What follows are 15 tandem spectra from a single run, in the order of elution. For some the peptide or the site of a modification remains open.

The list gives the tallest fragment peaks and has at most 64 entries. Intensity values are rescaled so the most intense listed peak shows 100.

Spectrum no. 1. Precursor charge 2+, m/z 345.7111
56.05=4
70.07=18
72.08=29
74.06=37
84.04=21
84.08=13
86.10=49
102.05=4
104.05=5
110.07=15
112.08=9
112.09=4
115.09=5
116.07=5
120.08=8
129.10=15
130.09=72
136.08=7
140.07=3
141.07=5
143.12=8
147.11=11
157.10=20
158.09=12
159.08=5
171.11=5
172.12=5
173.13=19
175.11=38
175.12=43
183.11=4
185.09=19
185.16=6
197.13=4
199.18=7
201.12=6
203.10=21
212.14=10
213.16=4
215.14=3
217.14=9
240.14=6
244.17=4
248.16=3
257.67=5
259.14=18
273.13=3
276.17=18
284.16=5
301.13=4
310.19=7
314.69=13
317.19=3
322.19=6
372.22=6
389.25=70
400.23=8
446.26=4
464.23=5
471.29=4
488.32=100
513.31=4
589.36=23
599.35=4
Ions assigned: no assignments
Possible peptides: unknown

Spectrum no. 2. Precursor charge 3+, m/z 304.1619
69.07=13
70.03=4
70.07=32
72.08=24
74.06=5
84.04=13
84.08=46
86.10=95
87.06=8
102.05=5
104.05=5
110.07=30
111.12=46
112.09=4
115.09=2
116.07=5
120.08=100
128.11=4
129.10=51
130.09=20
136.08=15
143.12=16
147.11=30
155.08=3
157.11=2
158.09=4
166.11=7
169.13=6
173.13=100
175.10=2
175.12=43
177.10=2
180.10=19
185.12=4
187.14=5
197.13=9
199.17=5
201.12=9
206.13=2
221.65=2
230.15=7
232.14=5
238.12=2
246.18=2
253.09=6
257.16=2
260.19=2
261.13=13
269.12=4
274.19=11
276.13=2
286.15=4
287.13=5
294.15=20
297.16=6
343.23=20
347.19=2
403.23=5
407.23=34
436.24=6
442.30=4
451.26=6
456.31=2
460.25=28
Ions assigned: no assignments
Possible peptides: no confident match

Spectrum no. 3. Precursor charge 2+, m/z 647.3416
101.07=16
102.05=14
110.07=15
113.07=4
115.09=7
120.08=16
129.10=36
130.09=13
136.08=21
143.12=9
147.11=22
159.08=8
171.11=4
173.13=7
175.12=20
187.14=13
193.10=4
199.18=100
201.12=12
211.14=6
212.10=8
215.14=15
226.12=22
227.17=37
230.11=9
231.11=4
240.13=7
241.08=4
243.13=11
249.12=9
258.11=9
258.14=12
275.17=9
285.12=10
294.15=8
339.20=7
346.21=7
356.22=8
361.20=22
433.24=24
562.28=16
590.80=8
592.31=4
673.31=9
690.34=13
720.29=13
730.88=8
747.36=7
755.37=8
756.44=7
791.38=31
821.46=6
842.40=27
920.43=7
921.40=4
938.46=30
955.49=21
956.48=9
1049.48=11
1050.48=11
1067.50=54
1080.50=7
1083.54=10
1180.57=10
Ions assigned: 175.12: y1+; 592.31: y6+; 755.37: y7+; 842.40: y8+; 955.49: y9+; 1083.54: y10+; 590.80: y11++; 211.14: b2+; 339.20: b3+; 938.46: y9-NH3+; 101.07: immonium Q; 136.08: immonium Y
Possible peptides:
1. IPQISYASTSAR (90%)
Formula: C56H92N16O19; Share of listed intensity explained: 19%; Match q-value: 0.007; Residues the ladder does not order: A7-A11

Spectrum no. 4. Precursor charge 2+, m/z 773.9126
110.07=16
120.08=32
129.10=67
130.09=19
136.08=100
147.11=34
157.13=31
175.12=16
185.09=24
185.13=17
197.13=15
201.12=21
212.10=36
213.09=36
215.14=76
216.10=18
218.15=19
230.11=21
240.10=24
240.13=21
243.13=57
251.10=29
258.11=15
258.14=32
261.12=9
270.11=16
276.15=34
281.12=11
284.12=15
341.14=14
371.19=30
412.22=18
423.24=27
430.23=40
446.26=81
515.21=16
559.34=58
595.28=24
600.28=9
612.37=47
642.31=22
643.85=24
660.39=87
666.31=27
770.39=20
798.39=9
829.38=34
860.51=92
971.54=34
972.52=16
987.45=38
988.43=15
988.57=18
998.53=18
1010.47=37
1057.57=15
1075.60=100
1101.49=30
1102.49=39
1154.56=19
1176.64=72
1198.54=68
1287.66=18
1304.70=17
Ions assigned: no assignments
Possible peptides: unidentified

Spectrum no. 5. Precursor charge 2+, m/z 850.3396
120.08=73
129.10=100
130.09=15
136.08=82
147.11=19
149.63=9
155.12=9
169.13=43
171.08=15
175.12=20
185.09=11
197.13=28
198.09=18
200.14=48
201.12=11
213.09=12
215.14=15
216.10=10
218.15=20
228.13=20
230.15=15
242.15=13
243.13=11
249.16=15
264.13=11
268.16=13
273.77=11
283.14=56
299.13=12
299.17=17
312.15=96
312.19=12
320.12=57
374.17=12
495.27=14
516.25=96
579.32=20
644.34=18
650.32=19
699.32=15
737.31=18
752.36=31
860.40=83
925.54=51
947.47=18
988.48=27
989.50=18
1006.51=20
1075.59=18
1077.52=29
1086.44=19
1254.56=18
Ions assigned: no assignments
Possible peptides: unassigned

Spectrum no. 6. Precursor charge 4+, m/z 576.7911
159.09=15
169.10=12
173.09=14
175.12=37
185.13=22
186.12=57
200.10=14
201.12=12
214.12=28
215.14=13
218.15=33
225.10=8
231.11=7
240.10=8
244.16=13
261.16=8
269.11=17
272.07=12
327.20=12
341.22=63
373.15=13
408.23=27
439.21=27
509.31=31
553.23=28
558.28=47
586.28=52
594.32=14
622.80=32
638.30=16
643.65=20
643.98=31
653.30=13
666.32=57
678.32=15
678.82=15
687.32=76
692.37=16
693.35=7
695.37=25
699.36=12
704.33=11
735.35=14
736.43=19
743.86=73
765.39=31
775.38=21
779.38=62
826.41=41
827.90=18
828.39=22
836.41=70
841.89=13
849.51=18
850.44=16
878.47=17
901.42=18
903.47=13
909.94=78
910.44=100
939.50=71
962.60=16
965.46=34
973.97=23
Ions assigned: no assignments
Possible peptides: no peptide assigned

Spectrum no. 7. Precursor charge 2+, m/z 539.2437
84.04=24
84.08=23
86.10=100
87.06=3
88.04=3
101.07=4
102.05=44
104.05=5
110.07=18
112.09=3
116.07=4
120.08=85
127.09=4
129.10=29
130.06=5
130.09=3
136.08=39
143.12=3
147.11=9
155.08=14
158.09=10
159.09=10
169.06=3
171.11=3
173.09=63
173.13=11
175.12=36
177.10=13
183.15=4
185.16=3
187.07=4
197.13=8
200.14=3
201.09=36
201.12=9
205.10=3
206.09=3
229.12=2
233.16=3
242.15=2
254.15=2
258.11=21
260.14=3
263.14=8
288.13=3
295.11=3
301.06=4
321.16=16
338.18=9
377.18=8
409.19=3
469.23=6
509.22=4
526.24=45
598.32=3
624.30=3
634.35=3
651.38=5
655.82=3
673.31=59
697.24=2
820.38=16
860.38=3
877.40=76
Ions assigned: no assignments
Possible peptides: none found

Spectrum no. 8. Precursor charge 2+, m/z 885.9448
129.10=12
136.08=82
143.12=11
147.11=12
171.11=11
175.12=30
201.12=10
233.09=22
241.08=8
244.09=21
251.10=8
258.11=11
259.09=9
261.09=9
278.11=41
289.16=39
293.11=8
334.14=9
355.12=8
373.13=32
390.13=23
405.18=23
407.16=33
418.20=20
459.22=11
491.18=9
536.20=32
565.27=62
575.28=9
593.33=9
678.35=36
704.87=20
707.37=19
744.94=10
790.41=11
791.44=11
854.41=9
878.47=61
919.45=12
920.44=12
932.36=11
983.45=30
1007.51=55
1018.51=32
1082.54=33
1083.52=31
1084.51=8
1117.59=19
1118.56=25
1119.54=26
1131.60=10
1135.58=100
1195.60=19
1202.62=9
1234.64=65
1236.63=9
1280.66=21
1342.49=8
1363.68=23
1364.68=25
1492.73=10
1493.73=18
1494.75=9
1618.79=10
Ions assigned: no assignments
Possible peptides: no peptide assigned
Seems to contain ions of: YNEEVQESLIFENR [z=2] - 175.12: y1+; 278.11: b2+; 289.16: y2+; 407.16: b3+; 418.20: y3+; 536.20: b4+; 565.27: y4+; 678.35: y5+; 791.44: y6+; 878.47: y7+; 1007.51: y8+; 1135.58: y9+; 1234.64: y10+; 1363.68: y11+; 1492.73: y12+

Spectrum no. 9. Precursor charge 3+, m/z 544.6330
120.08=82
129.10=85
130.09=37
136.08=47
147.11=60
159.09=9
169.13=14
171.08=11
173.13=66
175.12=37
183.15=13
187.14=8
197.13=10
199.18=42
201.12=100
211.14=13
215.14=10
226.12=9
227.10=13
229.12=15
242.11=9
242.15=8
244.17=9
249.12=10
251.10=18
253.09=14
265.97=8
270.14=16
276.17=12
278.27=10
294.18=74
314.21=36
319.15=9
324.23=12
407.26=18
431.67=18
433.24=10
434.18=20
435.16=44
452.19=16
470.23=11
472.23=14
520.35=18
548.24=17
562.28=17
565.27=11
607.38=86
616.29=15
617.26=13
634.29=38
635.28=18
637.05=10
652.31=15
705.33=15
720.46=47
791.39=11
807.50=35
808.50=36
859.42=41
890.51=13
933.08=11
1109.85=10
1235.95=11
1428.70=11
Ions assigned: no assignments
Possible peptides: not identified

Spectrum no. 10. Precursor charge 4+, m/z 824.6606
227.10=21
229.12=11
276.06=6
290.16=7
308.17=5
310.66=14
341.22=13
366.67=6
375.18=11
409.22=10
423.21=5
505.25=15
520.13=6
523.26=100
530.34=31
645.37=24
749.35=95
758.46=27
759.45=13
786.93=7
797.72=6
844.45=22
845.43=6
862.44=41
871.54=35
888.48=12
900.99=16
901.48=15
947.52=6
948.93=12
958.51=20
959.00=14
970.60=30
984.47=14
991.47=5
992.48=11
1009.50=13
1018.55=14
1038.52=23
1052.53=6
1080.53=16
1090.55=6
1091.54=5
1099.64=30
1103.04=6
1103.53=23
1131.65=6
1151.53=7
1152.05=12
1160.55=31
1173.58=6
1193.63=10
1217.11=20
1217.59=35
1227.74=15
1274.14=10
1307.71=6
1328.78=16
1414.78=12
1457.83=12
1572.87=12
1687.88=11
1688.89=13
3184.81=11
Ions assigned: 530.34: y4+; 645.37: y5+; 758.46: y6+; 871.54: y7+; 970.60: y8+; 1099.64: y9+; 1227.74: y10+; 1328.78: y11+; 1457.83: y12+; 1572.87: y13+; 786.93: y13++; 1687.88: y14+; 844.45: y14++; 900.99: y15++; 958.51: y16++; 1038.52: y17++; 1103.04: y18++; 1160.55: y19++; 308.17: b3+; 409.22: b4+; 523.26: b5+; 310.66: b6++; 749.35: b7+; 375.18: b7++; 862.44: b8+; 1090.55: b10+; 1151.53: y19-H2O++; 1152.05: y19-NH3++; 290.16: b3-H2O+; 505.25: b5-H2O+; 366.67: b7-NH3++; 423.21: b8-NH3++; 227.10: int. PE; 229.12: int. LD; 276.06: int. C(+57.02)D; 520.13: int. DEC(+57.02)D; 1688.89: y14+ isotope
Possible peptides:
1. HAVTNPEILDEC(+57.02)DIDDETKEVLIDNIKR selected as M+1 (90%)
Formula: C139H228N38O52S; Share of listed intensity explained: 70%; Residues the ladder does not order: H1-V3, N25-R28

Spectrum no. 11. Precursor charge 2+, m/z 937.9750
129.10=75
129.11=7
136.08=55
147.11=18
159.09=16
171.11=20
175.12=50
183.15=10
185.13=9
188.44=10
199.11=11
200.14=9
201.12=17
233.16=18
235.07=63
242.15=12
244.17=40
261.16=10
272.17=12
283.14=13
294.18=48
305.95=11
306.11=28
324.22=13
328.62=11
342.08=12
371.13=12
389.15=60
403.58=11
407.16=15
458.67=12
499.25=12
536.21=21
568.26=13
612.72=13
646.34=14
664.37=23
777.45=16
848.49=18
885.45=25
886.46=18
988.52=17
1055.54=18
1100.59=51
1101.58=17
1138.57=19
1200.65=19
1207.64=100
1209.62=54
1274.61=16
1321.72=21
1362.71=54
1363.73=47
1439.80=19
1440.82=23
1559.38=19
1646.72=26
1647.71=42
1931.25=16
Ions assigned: no assignments
Possible peptides: not identified
Seems to contain ions of: M(+15.99)SATFIGNSTAIQELFK [z=2] - 147.11: y1+; 235.07: b2+; 294.18: y2+; 306.11: b3+; 407.16: b4+; 664.37: y5+; 777.45: y6+; 848.49: y7+

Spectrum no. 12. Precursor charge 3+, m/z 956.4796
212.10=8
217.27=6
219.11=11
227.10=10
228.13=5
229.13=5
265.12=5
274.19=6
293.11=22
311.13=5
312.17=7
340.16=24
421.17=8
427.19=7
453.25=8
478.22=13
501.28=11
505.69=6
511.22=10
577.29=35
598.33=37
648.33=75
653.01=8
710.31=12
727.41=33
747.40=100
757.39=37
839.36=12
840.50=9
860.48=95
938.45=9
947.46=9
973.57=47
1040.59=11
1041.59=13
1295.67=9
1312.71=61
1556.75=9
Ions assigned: no assignments
Possible peptides: no reliable match

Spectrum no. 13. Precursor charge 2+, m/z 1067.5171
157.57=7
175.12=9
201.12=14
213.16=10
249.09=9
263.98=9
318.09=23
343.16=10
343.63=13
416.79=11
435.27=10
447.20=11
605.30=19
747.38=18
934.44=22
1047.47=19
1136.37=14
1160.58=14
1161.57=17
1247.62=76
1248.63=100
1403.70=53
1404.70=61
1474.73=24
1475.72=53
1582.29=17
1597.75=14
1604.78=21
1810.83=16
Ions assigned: no assignments
Possible peptides: not identified

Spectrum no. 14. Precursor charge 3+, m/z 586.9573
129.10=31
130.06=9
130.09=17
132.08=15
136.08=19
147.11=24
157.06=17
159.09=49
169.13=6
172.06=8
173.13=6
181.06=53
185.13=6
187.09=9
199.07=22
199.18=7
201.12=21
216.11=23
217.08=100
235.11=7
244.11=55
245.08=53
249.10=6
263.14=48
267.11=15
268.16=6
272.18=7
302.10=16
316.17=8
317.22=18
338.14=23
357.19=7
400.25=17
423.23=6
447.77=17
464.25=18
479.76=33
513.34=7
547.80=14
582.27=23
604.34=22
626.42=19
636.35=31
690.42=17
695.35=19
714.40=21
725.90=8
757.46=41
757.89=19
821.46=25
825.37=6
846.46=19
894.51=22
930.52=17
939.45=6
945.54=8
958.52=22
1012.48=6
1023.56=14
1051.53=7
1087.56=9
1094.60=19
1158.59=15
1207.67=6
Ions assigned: 147.11: y1+; 317.22: y3+; 464.25: y4+; 690.42: y6+; 821.46: y7+; 958.52: y8+; 479.76: y8++; 1087.56: y9+; 1158.59: y10+; 636.35: y11++; 757.89: y13++; 245.08: b2+; 302.10: b3+; 129.10: y1-H2O+; 130.09: y1-NH3+; 400.25: y4-CH4SO+; 513.34: y5-CH4SO+; 626.42: y6-CH4SO+; 757.46: y7-CH4SO+; 894.51: y8-CH4SO+; 447.77: y8-CH4SO++; 1023.56: y9-CH4SO+; 1094.60: y10-CH4SO+; 604.34: y11-CH4SO++; 725.90: y13-CH4SO++; 217.08: a2+; 338.14: int. AEH; 357.19: int. GWL; 159.09: immonium W
Possible peptides:
1. DEGWLAEHMLIM(+15.99)GLK (99%)
Formula: C78H123N19O23S2; Share of listed intensity explained: 57%; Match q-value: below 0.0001; Residues the ladder does not order: D1-E2, G13-L14

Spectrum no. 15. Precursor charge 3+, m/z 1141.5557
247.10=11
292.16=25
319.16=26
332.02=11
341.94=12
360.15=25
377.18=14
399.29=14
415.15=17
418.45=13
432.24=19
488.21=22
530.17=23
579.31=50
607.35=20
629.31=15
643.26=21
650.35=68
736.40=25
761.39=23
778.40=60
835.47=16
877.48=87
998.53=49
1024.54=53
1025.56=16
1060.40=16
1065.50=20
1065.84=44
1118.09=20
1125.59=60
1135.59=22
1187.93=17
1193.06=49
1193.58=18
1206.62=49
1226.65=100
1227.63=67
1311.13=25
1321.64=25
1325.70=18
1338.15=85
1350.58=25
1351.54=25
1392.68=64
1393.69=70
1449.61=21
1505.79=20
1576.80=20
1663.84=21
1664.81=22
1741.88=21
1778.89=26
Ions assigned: no assignments
Possible peptides: unidentified

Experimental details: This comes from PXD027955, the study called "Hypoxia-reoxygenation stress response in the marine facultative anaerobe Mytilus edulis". Biological source: Mytilus edulis. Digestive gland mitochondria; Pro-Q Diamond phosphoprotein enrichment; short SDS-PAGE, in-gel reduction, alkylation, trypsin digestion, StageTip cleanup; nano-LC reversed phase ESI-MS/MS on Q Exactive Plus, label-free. Enzyme used for proteolysis: trypsin.